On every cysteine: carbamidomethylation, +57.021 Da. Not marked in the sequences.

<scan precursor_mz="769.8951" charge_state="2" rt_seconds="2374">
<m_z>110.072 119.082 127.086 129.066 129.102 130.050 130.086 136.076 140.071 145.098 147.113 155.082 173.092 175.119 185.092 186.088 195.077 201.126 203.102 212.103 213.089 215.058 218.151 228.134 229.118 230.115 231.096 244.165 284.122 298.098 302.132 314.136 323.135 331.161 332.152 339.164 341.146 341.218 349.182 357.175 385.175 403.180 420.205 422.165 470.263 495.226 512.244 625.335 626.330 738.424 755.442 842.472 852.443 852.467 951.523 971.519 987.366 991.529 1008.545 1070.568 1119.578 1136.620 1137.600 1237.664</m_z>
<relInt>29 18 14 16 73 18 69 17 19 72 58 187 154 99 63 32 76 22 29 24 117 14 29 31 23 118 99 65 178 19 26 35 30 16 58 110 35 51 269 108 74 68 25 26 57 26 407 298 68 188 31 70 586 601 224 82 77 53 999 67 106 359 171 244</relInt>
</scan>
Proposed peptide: ATETQGVNLLYSSR
Match probability: 0.99
Next best: none in contention
Calculated monoisotopic mass: 1537.7736 Da
Explained intensity: 70%
Bond coverage: 11 of 13
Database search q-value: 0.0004
Neutral mass: 1537.776 Da
Identified fragments:
mz,ion
1008.55,y9
852.47,y7
512.24,y4
1136.62,y10
625.34,y5
349.18,y3
1237.66,y11
951.52,y8
738.42,y6
155.08,b2-H2O
284.12,b3-H2O
173.09,b2
230.12,internal TQ
213.09,internal TE-H2O
1119.58,y10-NH3
231.10,internal TE
175.12,y1
385.18,b4-H2O
145.10,a2
403.18,b4
332.15,y3-NH3
991.53,y9-NH3
341.22,internal NLL
186.09,internal QG
228.13,internal NL
203.10,internal TE-CO
302.13,b3
495.23,y4-NH3
212.10,internal TQ-H2O
136.08,immonium Y

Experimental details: The sample under study is from Mus musculus. Sample conditions: material: plasma-derived exosomes; treatment: macrophage depletion. The digest was prepared with trypsin. The instrument in this experiment was Q Exactive.